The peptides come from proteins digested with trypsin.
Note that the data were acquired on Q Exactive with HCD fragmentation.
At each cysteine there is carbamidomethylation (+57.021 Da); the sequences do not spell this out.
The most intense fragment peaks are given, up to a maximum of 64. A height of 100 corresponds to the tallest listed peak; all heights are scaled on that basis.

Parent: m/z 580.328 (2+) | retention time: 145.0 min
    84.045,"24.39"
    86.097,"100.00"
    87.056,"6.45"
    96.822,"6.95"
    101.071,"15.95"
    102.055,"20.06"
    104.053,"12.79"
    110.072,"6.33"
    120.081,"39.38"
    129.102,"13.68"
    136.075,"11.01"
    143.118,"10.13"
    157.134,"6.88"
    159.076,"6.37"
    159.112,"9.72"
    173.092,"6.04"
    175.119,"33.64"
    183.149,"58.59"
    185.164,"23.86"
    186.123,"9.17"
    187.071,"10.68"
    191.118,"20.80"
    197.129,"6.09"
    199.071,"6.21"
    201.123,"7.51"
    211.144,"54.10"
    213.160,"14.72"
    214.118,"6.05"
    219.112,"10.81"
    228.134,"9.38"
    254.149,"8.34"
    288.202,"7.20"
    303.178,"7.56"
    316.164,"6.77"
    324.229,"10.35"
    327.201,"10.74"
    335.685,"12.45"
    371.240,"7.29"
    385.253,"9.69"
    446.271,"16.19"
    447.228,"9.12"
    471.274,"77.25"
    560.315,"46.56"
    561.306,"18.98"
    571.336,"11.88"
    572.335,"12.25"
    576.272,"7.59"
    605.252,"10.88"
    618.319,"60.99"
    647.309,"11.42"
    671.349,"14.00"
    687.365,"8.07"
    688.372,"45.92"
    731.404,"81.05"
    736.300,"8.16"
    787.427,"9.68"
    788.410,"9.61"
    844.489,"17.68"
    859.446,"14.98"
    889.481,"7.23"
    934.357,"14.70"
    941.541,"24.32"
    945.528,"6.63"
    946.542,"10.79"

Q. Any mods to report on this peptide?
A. No, nothing to report.

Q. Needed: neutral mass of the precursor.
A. 1158.641 Da. Working: subtract the proton mass 1.00728 from the m/z, then multiply by 2.

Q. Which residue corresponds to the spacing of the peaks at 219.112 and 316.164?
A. Taking the difference yields 97.052, in agreement with proline (P), residue mass 97.053.

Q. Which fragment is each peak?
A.
175.119 y1 +R
446.271 y4 +SLA
618.319 y6 +GD
731.404 y7 +I
844.489 y8 +L
941.541 y9 +P
471.274 y9 2+
219.112 b2 +FA
316.164 b3 +P
191.118 a2
183.149 internal PL-CO
201.123 internal SL
211.144 internal PL
324.229 internal PLI
86.097 Imm-L/I
120.081 Imm-F

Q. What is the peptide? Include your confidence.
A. FAPLIGDSLAR
Assignment confidence: very strong
Likely co-fragmented peptide: FPSASDMESVQGSIQR [z=3] - y2 303.178, y5 560.315, b6 605.252, y6 688.372, b7 736.300